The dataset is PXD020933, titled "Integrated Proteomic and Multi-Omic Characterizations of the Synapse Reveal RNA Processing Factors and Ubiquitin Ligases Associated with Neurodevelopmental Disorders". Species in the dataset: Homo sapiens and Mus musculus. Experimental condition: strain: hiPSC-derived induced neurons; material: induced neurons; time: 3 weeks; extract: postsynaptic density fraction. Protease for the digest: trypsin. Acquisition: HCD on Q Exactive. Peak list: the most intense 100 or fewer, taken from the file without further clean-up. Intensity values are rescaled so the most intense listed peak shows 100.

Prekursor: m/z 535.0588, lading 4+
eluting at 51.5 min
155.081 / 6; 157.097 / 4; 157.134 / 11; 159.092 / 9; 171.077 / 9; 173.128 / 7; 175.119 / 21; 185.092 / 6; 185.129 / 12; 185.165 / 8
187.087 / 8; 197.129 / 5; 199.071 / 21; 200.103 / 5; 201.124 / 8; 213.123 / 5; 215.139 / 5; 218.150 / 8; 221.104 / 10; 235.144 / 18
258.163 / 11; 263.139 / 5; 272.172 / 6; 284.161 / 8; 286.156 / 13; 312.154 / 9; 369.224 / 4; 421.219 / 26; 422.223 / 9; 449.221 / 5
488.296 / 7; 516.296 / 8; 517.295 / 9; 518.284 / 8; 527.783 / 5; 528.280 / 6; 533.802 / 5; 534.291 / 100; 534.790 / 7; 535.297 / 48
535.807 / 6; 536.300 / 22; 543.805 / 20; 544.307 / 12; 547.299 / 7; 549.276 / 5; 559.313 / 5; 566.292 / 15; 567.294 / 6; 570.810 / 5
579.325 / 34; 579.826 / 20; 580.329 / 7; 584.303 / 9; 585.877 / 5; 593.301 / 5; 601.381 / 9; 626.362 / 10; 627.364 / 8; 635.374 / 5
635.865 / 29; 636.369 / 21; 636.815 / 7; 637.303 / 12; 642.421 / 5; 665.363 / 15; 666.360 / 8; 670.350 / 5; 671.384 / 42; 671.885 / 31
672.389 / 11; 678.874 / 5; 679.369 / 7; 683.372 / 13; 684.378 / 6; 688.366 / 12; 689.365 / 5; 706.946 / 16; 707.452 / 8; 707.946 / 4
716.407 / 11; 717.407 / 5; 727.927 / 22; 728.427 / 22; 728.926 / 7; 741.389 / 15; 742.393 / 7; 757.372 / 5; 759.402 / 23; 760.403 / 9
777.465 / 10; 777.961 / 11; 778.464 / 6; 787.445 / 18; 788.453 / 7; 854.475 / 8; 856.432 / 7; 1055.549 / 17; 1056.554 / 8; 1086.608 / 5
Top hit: QASPSIVIALAGNKADLANKR
P(correct): 99%
Close rivals: none
Error: +2.1 ppm
Explained intensity: 40%
Residues whose order the peaks leave open: Q1-A2, S3-I6, G12-K14, A18-K20
Marked peaks:
175.119 y1
488.296 y4
601.381 y5
716.407 y6
787.445 y7
1086.608 y10
543.805 y10(2+)
579.325 y11(2+)
635.865 y12(2+)
671.384 y13(2+)
727.927 y14(2+)
777.465 y15(2+)
200.103 b2
584.303 b6
683.372 b7
570.810 y11-NH3(2+)
566.292 b6-H2O
665.363 b7-H2O
544.307 y10(2+) isotope
567.294 b6-H2O isotope
579.826 y11(2+) isotope
580.329 y11(2+) 2nd isotope
636.369 y12(2+) isotope
666.360 b7-H2O isotope
671.885 y13(2+) isotope
672.389 y13(2+) 2nd isotope
684.378 b7 isotope
717.407 y6 isotope
728.427 y14(2+) isotope
728.926 y14(2+) 2nd isotope
777.961 y15(2+) isotope
778.464 y15(2+) 2nd isotope
788.453 y7 isotope
Apparently also in the isolation window: VWYVSNIDGTHIAK (3+, m/z 534.95): y2 218.150, b2 286.156, b3 449.221, y6 626.362, y7 741.389, y8 854.475, y10 1055.549